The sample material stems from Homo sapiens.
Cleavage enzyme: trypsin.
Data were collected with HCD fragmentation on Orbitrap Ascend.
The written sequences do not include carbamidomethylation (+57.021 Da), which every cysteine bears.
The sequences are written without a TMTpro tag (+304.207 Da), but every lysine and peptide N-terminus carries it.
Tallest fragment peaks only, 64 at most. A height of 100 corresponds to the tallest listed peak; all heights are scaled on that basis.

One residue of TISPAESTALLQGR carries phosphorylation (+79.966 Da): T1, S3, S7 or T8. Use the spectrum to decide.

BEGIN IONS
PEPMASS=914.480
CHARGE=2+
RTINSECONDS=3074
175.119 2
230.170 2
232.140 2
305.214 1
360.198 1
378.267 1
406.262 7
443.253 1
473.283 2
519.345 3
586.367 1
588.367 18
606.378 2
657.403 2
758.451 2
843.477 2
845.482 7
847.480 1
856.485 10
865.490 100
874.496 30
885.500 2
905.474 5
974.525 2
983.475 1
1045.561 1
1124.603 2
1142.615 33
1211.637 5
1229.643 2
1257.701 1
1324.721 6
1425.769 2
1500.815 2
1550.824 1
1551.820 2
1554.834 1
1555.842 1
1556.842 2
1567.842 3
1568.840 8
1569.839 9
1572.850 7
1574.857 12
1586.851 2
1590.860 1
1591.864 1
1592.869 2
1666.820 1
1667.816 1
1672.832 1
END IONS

The modification lies on S3, hence TIS[Phospho]PAESTALLQGR. A modification at S3 accounts for b1 at 406.262 and b2 at 519.345, whereas one at T1 does not. The assignment to S3 agrees with y8 at 845.482, y9 at 974.525 and y11 at 1142.615, while the assignment to S7 does not. Looking at y8 at 845.482, y9 at 974.525 and y11 at 1142.615, the match is with S3, not with T8.

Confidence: 99%
Assigned peaks:
y1	175.119
y2	232.140
y3	360.198
y4	473.283
y5	586.367
y6	657.403
y7	758.451
y8	845.482
y9	974.525
y10	1045.561
y11	1142.615
b1	406.262
b2	519.345
b6	983.475
y11-H2O	1124.603
y12-H3PO4	1211.637
y13-H3PO4	1324.721
b3-H3PO4	588.367
b6-H3PO4	885.500
b10-H3PO4	1257.701
a1	378.267
parent-H3PO4++	865.490
parent-H2O++	905.474
tag ion	305.214